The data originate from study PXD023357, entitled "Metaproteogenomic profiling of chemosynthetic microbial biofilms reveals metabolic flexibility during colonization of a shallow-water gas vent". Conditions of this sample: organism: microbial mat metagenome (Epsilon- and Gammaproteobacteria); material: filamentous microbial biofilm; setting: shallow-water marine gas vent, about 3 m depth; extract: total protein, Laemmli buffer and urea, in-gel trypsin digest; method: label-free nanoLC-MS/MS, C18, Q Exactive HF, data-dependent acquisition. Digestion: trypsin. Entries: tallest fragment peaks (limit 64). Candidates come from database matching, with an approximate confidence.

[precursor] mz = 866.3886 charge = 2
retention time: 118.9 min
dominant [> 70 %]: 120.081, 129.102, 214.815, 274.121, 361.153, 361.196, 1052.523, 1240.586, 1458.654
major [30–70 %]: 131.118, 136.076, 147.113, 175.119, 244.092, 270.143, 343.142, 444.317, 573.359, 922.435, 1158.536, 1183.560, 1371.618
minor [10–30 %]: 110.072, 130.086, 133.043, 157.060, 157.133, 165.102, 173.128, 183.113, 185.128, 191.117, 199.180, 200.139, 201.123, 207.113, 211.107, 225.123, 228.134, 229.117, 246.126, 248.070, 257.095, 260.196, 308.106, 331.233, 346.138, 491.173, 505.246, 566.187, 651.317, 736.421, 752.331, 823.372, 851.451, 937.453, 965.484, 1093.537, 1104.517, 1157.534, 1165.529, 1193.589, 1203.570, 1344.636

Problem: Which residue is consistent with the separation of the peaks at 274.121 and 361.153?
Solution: With a residue mass of 87.032, serine (S) matches the gap of 87.032.

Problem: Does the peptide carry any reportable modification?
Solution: Yes, the peptide has carbamidomethylation on C2.

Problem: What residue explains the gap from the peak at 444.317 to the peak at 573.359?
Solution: Gap of 129.042 observed, consistent with residue mass 129.043 for glutamate (E).

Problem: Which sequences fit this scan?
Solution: IC(+57.02)SMGMSNDYELAIK
Confidence: high

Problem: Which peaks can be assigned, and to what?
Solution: 1458.654 y13; 1240.586 y11; 129.102 y1-18; 1052.523 y9; 274.121 b2; 361.153 b3; 147.113 y1; 136.076 Y immonium; 1371.618 y12; 343.142 b3-18; 444.317 y4; 573.359 y5; 1183.560 y10; 246.126 a2; 260.196 y2; 331.233 y3; 130.086 y1-17; 248.070 C(+57.02)S internal; 736.421 y6; 965.484 y8; 133.043 C(cam) immonium; 185.128 LA internal; 851.451 y7; 157.133 LA-28 internal